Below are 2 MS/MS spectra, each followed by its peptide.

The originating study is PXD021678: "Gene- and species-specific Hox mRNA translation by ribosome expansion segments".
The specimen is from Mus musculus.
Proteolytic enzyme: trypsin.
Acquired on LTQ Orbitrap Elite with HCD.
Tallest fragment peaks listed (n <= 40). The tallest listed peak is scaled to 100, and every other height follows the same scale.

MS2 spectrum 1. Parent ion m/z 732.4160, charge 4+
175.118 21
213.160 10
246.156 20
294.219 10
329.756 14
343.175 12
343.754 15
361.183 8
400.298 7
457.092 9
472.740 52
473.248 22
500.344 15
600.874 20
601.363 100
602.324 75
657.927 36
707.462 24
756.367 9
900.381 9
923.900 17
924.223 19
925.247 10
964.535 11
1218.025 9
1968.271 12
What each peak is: y1+ 175.118, VI internal 213.160, b1++ 294.219, DAR internal 343.175, b2++ 343.754, b3++ 400.298, y8++ 472.740, y8++ 13C 473.248, b5++ 500.344, b7++ 601.363, y5+ 602.324, b8++ 657.927, b9++ 707.462, y17++ 964.535
Call: (+229.16)-K(+229.16)VIEASDIVLEVLDARDPLGC(+57.02)R
Match confidence: probable, 90%
Alternatives: none close
Bonds covered: 10 of 21

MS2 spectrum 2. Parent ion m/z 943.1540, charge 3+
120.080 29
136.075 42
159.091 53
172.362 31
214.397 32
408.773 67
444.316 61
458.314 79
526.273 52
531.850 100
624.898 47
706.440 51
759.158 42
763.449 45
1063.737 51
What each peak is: b5++ 458.314, y4+ 526.273, b6++ 531.850, b7++ 624.898, b9++ 763.449
Call: (+229.16)-K(+229.16)GTAVFWYNLFASGEGDYSTR
Match confidence: probable, 90%
Alternatives: none close
Bonds covered: 5 of 20